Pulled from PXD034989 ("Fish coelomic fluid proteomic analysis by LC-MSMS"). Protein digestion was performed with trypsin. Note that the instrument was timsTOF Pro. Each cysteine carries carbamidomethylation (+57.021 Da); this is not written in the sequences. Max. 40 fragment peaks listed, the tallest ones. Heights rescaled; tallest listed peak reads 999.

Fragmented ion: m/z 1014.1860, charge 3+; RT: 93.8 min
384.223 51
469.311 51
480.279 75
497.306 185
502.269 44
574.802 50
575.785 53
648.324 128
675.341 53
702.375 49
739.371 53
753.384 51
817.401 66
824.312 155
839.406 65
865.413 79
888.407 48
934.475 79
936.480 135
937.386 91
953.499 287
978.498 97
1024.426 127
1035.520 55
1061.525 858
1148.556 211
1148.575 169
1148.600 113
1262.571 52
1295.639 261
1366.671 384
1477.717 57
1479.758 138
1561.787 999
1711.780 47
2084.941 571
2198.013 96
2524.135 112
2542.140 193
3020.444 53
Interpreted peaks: b11++ 574.802 | b12++ 648.324 | b8+ 865.413 | b9+ 978.498 | b10+ 1035.520 | b11+ 1148.600 | b12+ 1295.639 | b13+ 1366.671 | b14+ 1479.758 | y14+ 1561.787
Shortlist: {"(pyro)-QRPTGDNIIGIM(ox)ALPPVAYEEVQGITMK": "90%"}
PTMs: cyclisation to pyroglutamate on the N-terminus and oxidation on M12
Matched intensity: 36%
Backbone bonds with an ion: 7 of 27
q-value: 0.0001
Protein match: Inter-alpha-trypsin inhibitor heavy chain H3-like (LOC110494030, A0A8C7VP41)
Precursor neutral mass: 3039.536 Da
Order taken from the database: Q1-I8, P15-K28
Further peaks fit a co-eluting peptide: LGVNLPCSLPFESM(ox)TDLSPFDDNIVNK, 3+, precursor 1013.49. Ions: b4+ 384.223 | b5+ 497.306 | y6+ 702.375 | y7+ 817.401 | y9+ 1061.525 | y10+ 1148.556 | y13+ 1477.717 | y15+ 1711.780 | y18+ 2084.941 | y19+ 2198.013 | y22+ 2542.140